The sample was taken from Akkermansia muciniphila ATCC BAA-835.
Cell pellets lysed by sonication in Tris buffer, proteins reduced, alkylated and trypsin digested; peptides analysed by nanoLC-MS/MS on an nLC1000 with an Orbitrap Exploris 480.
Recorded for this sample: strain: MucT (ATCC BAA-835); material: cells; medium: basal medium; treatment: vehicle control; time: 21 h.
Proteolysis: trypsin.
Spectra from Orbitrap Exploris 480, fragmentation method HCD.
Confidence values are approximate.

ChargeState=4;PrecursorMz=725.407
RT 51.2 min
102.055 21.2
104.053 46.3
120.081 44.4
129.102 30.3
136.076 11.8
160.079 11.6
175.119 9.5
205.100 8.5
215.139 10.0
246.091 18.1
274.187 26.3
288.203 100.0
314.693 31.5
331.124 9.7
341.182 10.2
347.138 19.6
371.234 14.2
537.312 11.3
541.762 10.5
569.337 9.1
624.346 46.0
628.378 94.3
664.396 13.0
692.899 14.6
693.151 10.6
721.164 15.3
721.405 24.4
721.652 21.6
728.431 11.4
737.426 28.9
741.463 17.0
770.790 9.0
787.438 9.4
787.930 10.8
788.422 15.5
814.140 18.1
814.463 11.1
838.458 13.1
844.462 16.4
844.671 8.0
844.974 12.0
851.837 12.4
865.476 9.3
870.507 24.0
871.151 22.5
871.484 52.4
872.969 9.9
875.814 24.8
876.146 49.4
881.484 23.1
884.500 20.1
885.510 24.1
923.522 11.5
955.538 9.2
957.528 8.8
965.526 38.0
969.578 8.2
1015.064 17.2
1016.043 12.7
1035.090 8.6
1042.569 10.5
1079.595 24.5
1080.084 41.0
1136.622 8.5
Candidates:
#1 MNTLEKLYLALRDLSPAVELPKDLR | highly likely, 90%
Modifications: none
Chemical formula: C130H220N34O38S
Share of listed intensity explained: 47%
Source protein: Quinolinate synthase (Amuc_2150, B2UPT0)
Location: 271-295
Protein's organism: Akkermansia muciniphila
Neutral mass: 2897.599 Da
Residues whose order the peaks leave open: M1-N2, L4-E5, K6-L7, Y8-S15, P16-A17, P21-D23
Matched peaks:
102.055 21.2 imm(E)
104.053 46.3 imm(M)
120.081 44.4 unassigned
129.102 30.3 unassigned
136.076 11.8 imm(Y)
160.079 11.6 unassigned
175.119 9.5 y_1
205.100 8.5 unassigned
215.139 10.0 int TL
246.091 18.1 b_2
274.187 26.3 unassigned
288.203 100.0 y_2
314.693 31.5 y_5++
331.124 9.7 unassigned
341.182 10.2 int PKD
347.138 19.6 b_3
371.234 14.2 y_6++
537.312 11.3 unassigned
541.762 10.5 unassigned
569.337 9.1 y_10++
624.346 46.0 unassigned
628.378 94.3 y_5
664.396 13.0 unassigned
692.899 14.6 unassigned
693.151 10.6 unassigned
721.164 15.3 unassigned
721.405 24.4 unassigned
721.652 21.6 unassigned
728.431 11.4 unassigned
737.426 28.9 unassigned
741.463 17.0 y_6
770.790 9.0 y_20+++
787.438 9.4 unassigned
787.930 10.8 unassigned
788.422 15.5 unassigned
814.140 18.1 unassigned
814.463 11.1 unassigned
838.458 13.1 unassigned
844.462 16.4 unassigned
844.671 8.0 unassigned
844.974 12.0 unassigned
851.837 12.4 unassigned
865.476 9.3 unassigned
870.507 24.0 y_7
871.151 22.5 b_23+++
871.484 52.4 b_23+++ 13C
872.969 9.9 b_15-NH3++
875.814 24.8 unassigned
876.146 49.4 unassigned
881.484 23.1 b_15++
884.500 20.1 unassigned
885.510 24.1 unassigned
923.522 11.5 unassigned
955.538 9.2 unassigned
957.528 8.8 unassigned
965.526 38.0 b_17++
969.578 8.2 y_8
1015.064 17.2 b_18++
1016.043 12.7 unassigned
1035.090 8.6 y_18++
1042.569 10.5 unassigned
1079.595 24.5 unassigned
1080.084 41.0 unassigned
1136.622 8.5 unassigned